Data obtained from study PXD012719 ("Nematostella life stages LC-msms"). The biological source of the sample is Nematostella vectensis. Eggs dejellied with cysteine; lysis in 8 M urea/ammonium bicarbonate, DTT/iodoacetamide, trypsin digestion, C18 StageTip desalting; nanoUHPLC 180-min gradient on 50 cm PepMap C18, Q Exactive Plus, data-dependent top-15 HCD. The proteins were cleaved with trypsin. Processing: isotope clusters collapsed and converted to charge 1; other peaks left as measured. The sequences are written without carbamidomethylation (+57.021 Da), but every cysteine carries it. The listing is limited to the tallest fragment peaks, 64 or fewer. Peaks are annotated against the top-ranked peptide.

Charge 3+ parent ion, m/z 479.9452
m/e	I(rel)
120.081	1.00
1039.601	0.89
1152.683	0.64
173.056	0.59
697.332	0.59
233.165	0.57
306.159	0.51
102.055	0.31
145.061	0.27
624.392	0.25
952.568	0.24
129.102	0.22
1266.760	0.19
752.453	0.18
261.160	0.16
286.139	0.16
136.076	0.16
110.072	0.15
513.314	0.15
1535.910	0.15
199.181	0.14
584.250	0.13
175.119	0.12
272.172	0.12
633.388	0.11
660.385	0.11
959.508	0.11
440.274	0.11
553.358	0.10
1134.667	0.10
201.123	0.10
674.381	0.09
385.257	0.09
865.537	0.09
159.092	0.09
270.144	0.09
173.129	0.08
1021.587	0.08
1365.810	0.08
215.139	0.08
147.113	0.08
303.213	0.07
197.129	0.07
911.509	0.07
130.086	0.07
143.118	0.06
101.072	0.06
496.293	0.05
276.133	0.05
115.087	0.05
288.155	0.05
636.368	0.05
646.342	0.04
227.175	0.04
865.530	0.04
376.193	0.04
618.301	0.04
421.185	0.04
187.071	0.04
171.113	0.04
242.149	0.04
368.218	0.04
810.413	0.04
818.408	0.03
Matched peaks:
  147.113 y1
  303.213 y2
  440.274 y3
  553.358 y4
  624.392 y5
  752.453 y6
  865.537 y7
  952.568 y8
  1039.601 y9
  1152.683 y10
  633.388 y11++
  173.056 b1
  286.139 b2
  129.102 y1-H2O
  130.086 y1-NH3
  368.218 y6-NH3++
  1021.587 y9-H2O
  1134.667 y10-H2O
  145.061 a1
  270.144 internal LSS-H2O
  288.155 internal LSS
  101.072 immonium Q
  102.055 immonium E
  110.072 immonium H
ID: [Carbamyl]-EILSSLQALHRK
Probability: 0.90
Mods: carbamylation on the N-terminus
Error: +2.6 ppm
Intensity explained: 47%
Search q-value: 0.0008
Order not shown by the fragments: none